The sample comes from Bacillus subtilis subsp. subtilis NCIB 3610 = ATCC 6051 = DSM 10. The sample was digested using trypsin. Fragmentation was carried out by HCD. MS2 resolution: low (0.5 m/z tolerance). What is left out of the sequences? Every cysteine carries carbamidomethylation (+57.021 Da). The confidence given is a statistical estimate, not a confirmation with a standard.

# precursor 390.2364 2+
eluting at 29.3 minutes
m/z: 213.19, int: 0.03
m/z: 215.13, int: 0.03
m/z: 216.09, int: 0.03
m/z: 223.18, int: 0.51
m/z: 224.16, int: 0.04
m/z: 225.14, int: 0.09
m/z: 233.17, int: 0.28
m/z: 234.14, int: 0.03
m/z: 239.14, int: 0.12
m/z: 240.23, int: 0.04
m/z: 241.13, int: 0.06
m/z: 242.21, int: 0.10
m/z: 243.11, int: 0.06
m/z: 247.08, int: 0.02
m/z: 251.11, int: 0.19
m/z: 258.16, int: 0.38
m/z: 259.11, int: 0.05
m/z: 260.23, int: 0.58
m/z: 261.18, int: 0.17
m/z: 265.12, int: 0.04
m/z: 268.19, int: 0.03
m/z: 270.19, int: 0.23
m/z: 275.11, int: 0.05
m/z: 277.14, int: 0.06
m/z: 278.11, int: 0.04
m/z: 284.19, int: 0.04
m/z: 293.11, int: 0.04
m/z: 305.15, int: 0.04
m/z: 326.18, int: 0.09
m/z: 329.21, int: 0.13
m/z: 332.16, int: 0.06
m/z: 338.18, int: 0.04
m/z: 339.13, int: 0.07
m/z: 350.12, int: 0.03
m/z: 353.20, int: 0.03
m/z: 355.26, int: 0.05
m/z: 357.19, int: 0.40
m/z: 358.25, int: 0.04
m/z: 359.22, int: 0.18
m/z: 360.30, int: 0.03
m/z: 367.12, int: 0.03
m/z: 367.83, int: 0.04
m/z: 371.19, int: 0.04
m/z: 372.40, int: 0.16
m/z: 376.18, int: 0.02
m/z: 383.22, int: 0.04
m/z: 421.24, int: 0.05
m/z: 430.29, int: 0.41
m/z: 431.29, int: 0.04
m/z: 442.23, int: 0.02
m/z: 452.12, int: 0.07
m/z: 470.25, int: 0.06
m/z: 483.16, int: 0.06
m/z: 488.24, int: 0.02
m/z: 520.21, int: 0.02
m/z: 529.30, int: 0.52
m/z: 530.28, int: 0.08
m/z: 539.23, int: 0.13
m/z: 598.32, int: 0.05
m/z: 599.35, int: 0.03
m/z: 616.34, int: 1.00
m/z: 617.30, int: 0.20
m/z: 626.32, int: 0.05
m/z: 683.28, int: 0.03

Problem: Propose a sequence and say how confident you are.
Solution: {"YSVAVIK": "99%"}

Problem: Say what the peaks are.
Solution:
223.18  a2+
233.17  b2-H2O+
242.21  y2-H2O+
251.11  b2+
260.23  y2+
332.16  b3-H2O+
350.12  b3+
359.22  y3+
360.30  y3+ 13C
421.24  b4+
430.29  y4+
431.29  y4+ 13C
520.21  b5+
529.30  y5+
530.28  y5+ 13C
598.32  y6-H2O+
616.34  y6+
617.30  y6+ 13C

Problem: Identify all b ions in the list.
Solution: b2, b3, b4 and b5.

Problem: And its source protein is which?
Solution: Alanine--anticapsin ligase (bacD, Q8KWT3), residues 51 to 57 (not unique: other genes encoding it, 1).